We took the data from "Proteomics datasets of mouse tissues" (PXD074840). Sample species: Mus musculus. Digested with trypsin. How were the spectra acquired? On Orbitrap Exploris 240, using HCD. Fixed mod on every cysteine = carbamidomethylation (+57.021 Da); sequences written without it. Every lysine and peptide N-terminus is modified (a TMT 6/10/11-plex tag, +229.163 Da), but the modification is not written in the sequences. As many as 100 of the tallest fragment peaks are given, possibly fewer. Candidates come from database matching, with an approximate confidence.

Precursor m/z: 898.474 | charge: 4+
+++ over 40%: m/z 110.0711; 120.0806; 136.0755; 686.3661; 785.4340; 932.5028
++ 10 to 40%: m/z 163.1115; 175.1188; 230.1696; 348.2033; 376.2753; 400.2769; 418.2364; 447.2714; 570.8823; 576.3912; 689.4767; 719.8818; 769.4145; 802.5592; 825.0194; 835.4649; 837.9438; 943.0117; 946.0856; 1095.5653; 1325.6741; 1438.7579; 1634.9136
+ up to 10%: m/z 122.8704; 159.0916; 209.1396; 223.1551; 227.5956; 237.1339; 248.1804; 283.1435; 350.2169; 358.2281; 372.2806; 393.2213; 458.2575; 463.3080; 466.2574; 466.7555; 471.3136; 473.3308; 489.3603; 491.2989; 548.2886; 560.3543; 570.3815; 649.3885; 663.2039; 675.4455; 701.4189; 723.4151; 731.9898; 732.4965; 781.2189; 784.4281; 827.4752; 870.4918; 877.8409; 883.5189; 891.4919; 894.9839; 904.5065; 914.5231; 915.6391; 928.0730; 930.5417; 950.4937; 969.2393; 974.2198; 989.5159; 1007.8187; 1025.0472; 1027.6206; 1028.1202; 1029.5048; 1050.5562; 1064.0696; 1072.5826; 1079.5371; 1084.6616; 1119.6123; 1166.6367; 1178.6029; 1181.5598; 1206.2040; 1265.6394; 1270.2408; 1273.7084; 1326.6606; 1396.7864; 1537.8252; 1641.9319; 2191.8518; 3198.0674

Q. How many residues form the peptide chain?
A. 26 residues.

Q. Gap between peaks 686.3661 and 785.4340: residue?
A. It works out to 99.0679, which fits valine (V) (residue mass 99.0684).

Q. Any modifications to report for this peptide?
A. No, none.

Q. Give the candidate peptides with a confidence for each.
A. NNIDVFYFSTLYPLHVLFVEDGKMDR (0.99)

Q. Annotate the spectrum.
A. y1+ at 175.1188, y5+ at 835.4649, y5++ at 418.2364, y6+ at 950.4937, y7+ at 1079.5371, y8+ at 1178.6029, y9+ at 1325.6741, y10+ at 1438.7579, y10++ at 719.8818, y11+ at 1537.8252, y11++ at 769.4145, y12++ at 837.9438, y14++ at 943.0117, b2+ at 458.2575, b4+ at 686.3661, b5+ at 785.4340, b6+ at 932.5028, b7+ at 1095.5653, y16-NH3++ at 1072.5826, a6+ at 904.5065, internal HV-CO at 209.1396, internal HV at 237.1339, internal PLH at 348.2033, internal LHV at 350.2169, internal PLHV at 447.2714, internal PLHVL at 560.3543, Imm-H at 110.0711, Imm-F at 120.0806, Imm-Y at 136.0755, cleaved tag at 230.1696

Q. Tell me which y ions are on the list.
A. y1, y5, y6, y7, y8, y9, y10, y11, y12 and y14.